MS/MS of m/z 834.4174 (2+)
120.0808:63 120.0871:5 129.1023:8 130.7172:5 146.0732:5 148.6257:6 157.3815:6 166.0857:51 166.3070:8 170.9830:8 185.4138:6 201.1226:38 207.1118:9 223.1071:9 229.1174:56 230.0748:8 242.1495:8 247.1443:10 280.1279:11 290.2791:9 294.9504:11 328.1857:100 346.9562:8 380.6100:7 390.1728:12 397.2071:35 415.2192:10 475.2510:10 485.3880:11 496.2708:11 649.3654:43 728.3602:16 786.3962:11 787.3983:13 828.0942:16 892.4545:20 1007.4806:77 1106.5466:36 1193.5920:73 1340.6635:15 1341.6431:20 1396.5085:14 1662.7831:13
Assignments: 166.0857 -> y(1) +F | 223.1071 -> y(2) +G | 280.1279 -> y(3) +G | 649.3654 -> y(6) +KLQ | 892.4545 -> y(8) +NE | 1007.4806 -> y(9) +D | 1106.5466 -> y(10) +V | 229.1174 -> b(2) +LD | 328.1857 -> b(3) +V | 475.2510 -> b(4) +F | 201.1226 -> a(2) | 230.0748 -> internal-DN | 242.1495 -> internal-LQ | 247.1443 -> internal-VF | 120.0808 -> immonium F
Sequence: LDVFSVDNEKLQGGF (confident, 99%)
Precursor mass error: -0.0 ppm; Intensity explained: 60%; Backbone bonds with an ion: 10 of 14; Protein: MORC family CW-type zinc finger protein 1 (MORC1, Q86VD1); Position in protein: 47-61

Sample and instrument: Source organism: Homo sapiens. The technique used to fragment the peptides was HCD.